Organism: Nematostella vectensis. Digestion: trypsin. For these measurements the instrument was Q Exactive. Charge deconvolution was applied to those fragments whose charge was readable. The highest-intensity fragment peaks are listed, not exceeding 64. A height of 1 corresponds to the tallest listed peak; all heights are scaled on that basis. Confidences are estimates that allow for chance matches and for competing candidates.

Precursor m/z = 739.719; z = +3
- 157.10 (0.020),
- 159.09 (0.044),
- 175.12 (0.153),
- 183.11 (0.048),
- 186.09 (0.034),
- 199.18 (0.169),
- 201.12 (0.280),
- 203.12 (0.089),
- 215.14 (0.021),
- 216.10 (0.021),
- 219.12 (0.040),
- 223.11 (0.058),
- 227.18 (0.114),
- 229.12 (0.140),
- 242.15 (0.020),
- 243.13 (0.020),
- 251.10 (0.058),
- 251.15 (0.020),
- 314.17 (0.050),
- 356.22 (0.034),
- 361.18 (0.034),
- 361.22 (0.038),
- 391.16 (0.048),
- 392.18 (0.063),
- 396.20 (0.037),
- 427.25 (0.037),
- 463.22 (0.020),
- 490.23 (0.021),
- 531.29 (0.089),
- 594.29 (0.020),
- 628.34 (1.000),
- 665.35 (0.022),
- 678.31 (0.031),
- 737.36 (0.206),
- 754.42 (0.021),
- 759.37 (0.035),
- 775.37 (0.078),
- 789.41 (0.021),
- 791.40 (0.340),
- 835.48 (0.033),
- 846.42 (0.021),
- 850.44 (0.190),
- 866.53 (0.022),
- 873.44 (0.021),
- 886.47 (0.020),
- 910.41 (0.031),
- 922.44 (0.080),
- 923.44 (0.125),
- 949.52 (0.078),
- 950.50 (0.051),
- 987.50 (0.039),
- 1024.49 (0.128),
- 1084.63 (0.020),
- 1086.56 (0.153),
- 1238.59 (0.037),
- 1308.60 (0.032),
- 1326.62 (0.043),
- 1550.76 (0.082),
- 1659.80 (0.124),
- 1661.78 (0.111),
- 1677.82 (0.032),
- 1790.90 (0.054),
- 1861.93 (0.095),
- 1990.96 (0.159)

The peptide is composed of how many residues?
20 residues.

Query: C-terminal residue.
The residue is arginine (R).

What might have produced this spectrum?
- LLEALQGYGWHVIGGFDVSR - almost certain

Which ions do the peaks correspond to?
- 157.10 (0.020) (none),
- 159.09 (0.044) (imm(W)),
- 175.12 (0.153) (y1),
- 183.11 (0.048) (none),
- 186.09 (0.034) (none),
- 199.18 (0.169) (a2),
- 201.12 (0.280) (none),
- 203.12 (0.089) (none),
- 215.14 (0.021) (none),
- 216.10 (0.021) (none),
- 219.12 (0.040) (none),
- 223.11 (0.058) (none),
- 227.18 (0.114) (b2),
- 229.12 (0.140) (none),
- 242.15 (0.020) (none),
- 243.13 (0.020) (none),
- 251.10 (0.058) (none),
- 251.15 (0.020) (none),
- 314.17 (0.050) (internal-LEA),
- 356.22 (0.034) (b3),
- 361.18 (0.034) (none),
- 361.22 (0.038) (y3),
- 391.16 (0.048) (none),
- 392.18 (0.063) (none),
- 396.20 (0.037) (none),
- 427.25 (0.037) (b4),
- 463.22 (0.020) (none),
- 490.23 (0.021) (none),
- 531.29 (0.089) (none),
- 594.29 (0.020) (none),
- 628.34 (1.000) (none),
- 665.35 (0.022) (y12 2+),
- 678.31 (0.031) (none),
- 737.36 (0.206) (y7),
- 754.42 (0.021) (none),
- 759.37 (0.035) (none),
- 775.37 (0.078) (y14 2+),
- 789.41 (0.021) (b15-NH3 2+),
- 791.40 (0.340) (none),
- 835.48 (0.033) (none),
- 846.42 (0.021) (none),
- 850.44 (0.190) (y8),
- 866.53 (0.022) (none),
- 873.44 (0.021) (none),
- 886.47 (0.020) (none),
- 910.41 (0.031) (none),
- 922.44 (0.080) (none),
- 923.44 (0.125) (none),
- 949.52 (0.078) (y9),
- 950.50 (0.051) (none),
- 987.50 (0.039) (none),
- 1024.49 (0.128) (none),
- 1084.63 (0.020) (none),
- 1086.56 (0.153) (y10),
- 1238.59 (0.037) (none),
- 1308.60 (0.032) (none),
- 1326.62 (0.043) (none),
- 1550.76 (0.082) (none),
- 1659.80 (0.124) (y15-H2O),
- 1661.78 (0.111) (none),
- 1677.82 (0.032) (y15),
- 1790.90 (0.054) (y16),
- 1861.93 (0.095) (y17),
- 1990.96 (0.159) (y18)